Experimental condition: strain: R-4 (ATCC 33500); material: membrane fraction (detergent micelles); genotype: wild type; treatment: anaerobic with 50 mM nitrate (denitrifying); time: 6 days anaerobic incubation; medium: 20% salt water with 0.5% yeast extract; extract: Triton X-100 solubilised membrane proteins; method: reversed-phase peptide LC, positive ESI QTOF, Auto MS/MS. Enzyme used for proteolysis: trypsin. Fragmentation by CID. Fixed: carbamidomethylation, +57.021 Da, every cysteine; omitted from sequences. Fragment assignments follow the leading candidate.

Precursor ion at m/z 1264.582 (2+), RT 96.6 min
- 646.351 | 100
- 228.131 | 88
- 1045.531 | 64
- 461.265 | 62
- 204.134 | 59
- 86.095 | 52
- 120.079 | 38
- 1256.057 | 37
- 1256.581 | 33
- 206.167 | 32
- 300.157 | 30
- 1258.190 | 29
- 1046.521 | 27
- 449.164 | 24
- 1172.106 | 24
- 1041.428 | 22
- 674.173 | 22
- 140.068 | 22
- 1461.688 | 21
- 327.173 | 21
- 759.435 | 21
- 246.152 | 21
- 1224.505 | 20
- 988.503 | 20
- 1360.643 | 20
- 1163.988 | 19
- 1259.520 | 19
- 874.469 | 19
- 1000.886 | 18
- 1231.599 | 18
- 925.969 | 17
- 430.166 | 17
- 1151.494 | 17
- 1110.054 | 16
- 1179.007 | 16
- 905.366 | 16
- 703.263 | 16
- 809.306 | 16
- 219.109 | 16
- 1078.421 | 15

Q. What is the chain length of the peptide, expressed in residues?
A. 23 amino acid residues.

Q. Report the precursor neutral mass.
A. It is 2527.149 Da, since (m/z − 1.00728) × 2 gives that value.

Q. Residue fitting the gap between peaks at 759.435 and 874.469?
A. Peak-to-peak difference 115.034; matches aspartate (D), residue mass 115.027.

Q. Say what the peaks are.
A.
* 204.134 = y2 +GK
* 461.265 = y5 +SGL
* 646.351 = y7 +GQ
* 759.435 = y8 +I
* 874.469 = y9 +D
* 988.503 = y10 +N
* 1045.531 = y11 +G
* 1231.599 = y12 +W
* 1360.643 = y13 +E
* 1461.688 = y14 +T
* 228.131 = b2 +LN
* 1151.494 = b10-NH3
* 1256.057 = parent-NH3++
* 300.157 = int. IAD
* 449.164 = int. ADFD
* 86.095 = Imm-L/I
* 120.079 = Imm-F

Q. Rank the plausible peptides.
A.
  LNIADFDDYTEWGNDIGQSGLGK | very strong, 99%

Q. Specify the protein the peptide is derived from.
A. Cytochrome B (petA, I3R7V4), residues 158 to 180.